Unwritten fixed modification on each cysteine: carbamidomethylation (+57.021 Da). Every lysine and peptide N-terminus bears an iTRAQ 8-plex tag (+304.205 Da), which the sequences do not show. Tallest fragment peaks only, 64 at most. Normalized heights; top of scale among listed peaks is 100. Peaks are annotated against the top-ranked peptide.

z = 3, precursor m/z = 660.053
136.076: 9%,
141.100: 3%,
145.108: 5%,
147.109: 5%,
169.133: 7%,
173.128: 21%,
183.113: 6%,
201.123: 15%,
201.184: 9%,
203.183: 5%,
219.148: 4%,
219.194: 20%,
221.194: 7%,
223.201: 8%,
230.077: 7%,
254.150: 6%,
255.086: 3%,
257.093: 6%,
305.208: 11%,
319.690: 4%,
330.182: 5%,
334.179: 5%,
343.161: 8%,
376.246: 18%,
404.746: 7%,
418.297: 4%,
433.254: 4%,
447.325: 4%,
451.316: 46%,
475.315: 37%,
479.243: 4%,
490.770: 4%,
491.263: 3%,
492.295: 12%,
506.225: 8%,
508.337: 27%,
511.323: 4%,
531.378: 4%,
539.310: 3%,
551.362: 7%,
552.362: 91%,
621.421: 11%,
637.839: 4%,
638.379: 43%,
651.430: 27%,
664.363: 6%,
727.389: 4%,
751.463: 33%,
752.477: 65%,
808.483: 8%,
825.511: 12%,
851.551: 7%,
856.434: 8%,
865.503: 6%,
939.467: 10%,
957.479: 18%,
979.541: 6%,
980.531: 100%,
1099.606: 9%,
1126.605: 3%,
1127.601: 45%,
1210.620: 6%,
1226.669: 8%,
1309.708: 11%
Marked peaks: 136.076: immonium Y | 173.128: internal VT-CO | 183.113: internal VT-H2O | 201.123: internal VT | 230.077: internal GGD | 343.161: internal LGGD | 376.246: b1 | 447.325: a2 | 451.316: y1 | 475.315: b2 | 552.362: y2 | 638.379: b3 | 651.430: y3 | 751.463: b4 | 752.477: y4 | 808.483: b5 | 851.551: y5 | 865.503: b6 | 980.531: b7 | 1099.606: a8 | 1127.601: b8 | 1226.669: b9 | 1309.708: b10-H2O
Peptide call: AVYLGGDFVTVTK [very strong]
Matched intensity: 68% | Source protein: Scaffold protein Nfu/NifU N-terminal domain-containing protein (PTTT1_LOCUS37186, A0A8J9X7F5) | Residues: 66-78 | Taxon: Phaeodactylum tricornutum | Precursor neutral mass: 1977.137 Da

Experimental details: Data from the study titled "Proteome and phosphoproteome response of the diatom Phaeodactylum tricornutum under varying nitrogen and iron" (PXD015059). Taxonomy: Phaeodactylum tricornutum. Recorded for this sample: material: cells. Cleaved with trypsin. Mass spectrometer used: LTQ Orbitrap Velos.